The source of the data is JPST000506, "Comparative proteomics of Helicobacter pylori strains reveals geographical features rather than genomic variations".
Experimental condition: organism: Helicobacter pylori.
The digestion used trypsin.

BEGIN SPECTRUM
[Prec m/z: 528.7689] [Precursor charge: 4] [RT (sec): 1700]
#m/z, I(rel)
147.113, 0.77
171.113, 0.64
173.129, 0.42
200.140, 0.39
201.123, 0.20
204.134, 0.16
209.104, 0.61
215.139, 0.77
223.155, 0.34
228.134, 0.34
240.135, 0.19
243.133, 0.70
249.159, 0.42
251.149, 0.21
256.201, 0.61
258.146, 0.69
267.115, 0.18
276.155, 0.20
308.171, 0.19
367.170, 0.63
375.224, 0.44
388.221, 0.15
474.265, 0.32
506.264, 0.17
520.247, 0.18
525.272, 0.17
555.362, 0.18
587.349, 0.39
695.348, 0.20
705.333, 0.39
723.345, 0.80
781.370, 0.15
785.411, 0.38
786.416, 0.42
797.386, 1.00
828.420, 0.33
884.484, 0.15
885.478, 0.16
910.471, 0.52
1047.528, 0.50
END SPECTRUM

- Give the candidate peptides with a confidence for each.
  1) VAHTEAGGITQHIGAYMVEK (prob. 0.99)

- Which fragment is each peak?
  y1 147.11, b2 171.11, internal AH 209.10, internal IT 215.14, internal HI-CO 223.16, internal GGI 228.13, internal HI 251.15, y2-H2O 258.15, y2 276.16, b3 308.17, internal TQH 367.17, y3 375.22, y4 506.26, b5-H2O 520.25, a8 695.35, b8-H2O 705.33, b8 723.35, y7 797.39, y8 910.47, y9 1047.53

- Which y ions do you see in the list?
  y1, y2, y3, y4, y7, y8 and y9.

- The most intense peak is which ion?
  m/z 797.386 corresponds to y7, i.e. the last 7 residues (GAYMVEK), charge 1+.